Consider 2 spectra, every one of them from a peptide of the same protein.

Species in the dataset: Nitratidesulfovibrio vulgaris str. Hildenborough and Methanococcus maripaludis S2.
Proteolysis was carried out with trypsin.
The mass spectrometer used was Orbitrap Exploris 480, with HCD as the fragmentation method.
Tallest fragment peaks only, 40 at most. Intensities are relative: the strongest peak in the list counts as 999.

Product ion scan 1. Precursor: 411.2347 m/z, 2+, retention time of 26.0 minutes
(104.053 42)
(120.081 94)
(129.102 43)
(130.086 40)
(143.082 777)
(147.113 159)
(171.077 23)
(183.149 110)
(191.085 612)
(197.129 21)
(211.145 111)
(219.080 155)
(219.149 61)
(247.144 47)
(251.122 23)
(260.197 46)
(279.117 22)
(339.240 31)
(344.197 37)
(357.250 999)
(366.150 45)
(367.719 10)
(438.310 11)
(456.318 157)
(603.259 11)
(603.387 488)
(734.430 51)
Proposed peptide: SMFVPIK (confidence 99%)
Marked peaks:
* 147.113 = y1
* 260.197 = y2
* 357.250 = y3
* 456.318 = y4
* 603.387 = y5
* 734.430 = y6
* 367.719 = y6(2+)
* 219.080 = b2
* 366.150 = b3
* 129.102 = y1-H2O
* 130.086 = y1-NH3
* 339.240 = y3-H2O
* 438.310 = y4-H2O
* 191.085 = a2
* 183.149 = int(PI-CO)
* 197.129 = int(VP)
* 211.145 = int(PI)
* 219.149 = int(FV-CO)
* 247.144 = int(FV)
* 251.122 = int(MF-CO)
* 279.117 = int(MF)
* 344.197 = int(FVP)
* 104.053 = imm M
* 120.081 = imm F

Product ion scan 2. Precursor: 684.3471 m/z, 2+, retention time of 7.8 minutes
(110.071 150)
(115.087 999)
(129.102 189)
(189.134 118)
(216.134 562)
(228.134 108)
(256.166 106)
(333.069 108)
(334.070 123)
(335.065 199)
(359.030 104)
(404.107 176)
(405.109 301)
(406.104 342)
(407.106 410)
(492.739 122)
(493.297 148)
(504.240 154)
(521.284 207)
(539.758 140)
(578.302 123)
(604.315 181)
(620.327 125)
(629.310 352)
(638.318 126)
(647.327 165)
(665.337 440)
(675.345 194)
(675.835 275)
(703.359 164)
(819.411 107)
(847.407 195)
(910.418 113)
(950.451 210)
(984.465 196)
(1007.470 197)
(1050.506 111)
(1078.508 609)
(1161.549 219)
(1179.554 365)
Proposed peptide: GVVQHGSPGMGATR[Methyl] (confidence 90%)
Marked peaks:
* 189.134 = y1
* 703.359 = y7
* 847.407 = y9
* 984.465 = y10
* 492.739 = y10(2+)
* 256.166 = b3
* 521.284 = b5
* 578.302 = b6
* 665.337 = b7
* 819.411 = b9
* 950.451 = b10
* 1007.470 = b11
* 504.240 = b11(2+)
* 1078.508 = b12
* 539.758 = b12(2+)
* 1179.554 = b13
* 647.327 = b7-H2O
* 1161.549 = b13-H2O
* 129.102 = a2
* 675.345 = prec-H2O(2+)
* 675.835 = prec-NH3(2+)
* 228.134 = int(VQ)
* 110.071 = imm H

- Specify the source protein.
  Small ribosomal subunit protein uS19 (rps19, Q6LX07, Methanococcus maripaludis).

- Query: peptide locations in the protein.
  GVVQHGSPGMGATR (140-153), SMFVPIK (155-161).

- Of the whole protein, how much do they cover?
  They account for 21 of the protein's 161 residues (13%).